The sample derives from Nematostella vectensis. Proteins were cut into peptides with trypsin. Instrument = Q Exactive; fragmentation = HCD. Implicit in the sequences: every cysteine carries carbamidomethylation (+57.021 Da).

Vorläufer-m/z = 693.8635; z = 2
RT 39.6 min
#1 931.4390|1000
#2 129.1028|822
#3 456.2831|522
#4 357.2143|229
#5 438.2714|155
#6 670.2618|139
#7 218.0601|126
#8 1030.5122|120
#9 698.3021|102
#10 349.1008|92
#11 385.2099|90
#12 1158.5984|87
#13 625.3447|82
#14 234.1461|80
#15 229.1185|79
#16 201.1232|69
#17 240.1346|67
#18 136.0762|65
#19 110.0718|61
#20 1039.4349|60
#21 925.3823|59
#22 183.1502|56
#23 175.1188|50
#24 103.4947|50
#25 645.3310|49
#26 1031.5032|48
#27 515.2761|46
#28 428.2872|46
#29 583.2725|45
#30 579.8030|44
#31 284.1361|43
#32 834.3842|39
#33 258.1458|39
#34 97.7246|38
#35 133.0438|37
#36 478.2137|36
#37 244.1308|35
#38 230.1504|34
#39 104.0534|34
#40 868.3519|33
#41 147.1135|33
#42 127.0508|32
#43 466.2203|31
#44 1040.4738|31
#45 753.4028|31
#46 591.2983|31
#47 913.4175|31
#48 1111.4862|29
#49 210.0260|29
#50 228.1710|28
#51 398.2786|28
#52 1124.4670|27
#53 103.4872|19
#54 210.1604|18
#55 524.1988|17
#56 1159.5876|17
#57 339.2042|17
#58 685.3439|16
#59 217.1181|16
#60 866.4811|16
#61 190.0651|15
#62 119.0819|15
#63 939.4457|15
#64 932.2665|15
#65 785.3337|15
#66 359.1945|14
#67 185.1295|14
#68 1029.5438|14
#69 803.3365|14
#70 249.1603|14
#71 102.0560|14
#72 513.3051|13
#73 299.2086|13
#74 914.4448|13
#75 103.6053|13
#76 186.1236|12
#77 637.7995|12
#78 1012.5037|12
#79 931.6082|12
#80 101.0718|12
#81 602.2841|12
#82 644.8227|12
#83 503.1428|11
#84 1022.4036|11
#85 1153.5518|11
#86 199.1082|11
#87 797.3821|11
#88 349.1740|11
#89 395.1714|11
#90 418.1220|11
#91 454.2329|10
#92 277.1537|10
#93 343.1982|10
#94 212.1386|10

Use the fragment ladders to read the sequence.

Precursor m/z = 693.8635, charge = 2+, neutral mass = 1385.712 Da.

y ions read from the C-terminal end; the starting point is water plus a proton (19.018):
y1 147.1135: +128.0957 = K
y2 234.1461: +87.0326 = S
y3 349.1740: +115.0279 = D
y4 478.2137: +129.0397 = E
y5 591.2983: +113.0846 = L/I
y? 834.3842: +243.0859 = a mass that would fit D + Q, or E + N, or G + W
y? 931.4390: +97.0548 = P
y? 1030.5122: +99.0732 = V
y? 1158.5984: +128.0862 = K
MH+ exceeds the last y ion by 228.12, corresponding to a mass that would fit D + L/I, or E + V

From a start of one proton (1.007), the b ions read from the N-terminal end:
b2 229.1185: +228.1112 = a mass that would fit D + L/I, or E + V, or M + P
b3 357.2143: +128.0958 = K
b4 456.2831: +99.0688 = V

That gives (228.1112 Da)KVP(243.0859 Da)LEDSK; these steps do not settle the rest. Mass does not tell L from I, so L stands for either.

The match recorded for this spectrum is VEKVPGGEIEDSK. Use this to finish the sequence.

VE weighs 228.111, for the gap of 228.1112.
GGE weighs 243.086, for the gap of 243.0859.
Total: 1385.704 Da calculated, 1385.712 Da from the precursor.

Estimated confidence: 0.99
Interpreted peaks: y1 at 147.1135, y2 at 234.1461, y3 at 349.1740, y4 at 478.2137, y5 at 591.2983, y8 at 834.3842, y9 at 931.4390, y9(2+) at 466.2203, y10 at 1030.5122, y11 at 1158.5984, y11(2+) at 579.8030, b2 at 229.1185, b3 at 357.2143, b4 at 456.2831, y1-18 at 129.1028, y2-17 at 217.1181, y9-18 at 913.4175, y10-18 at 1012.5037, b3-18 at 339.2042, b4-18 at 438.2714, a2 at 201.1232, a4 at 428.2872, parent-17(2+) at 685.3439, int KV at 228.1710, int EK-28 at 230.1504, int EK-18 at 240.1346, int EK at 258.1458, int PGGEI at 454.2329, int PGGEIE at 583.2725, immonium E at 102.0560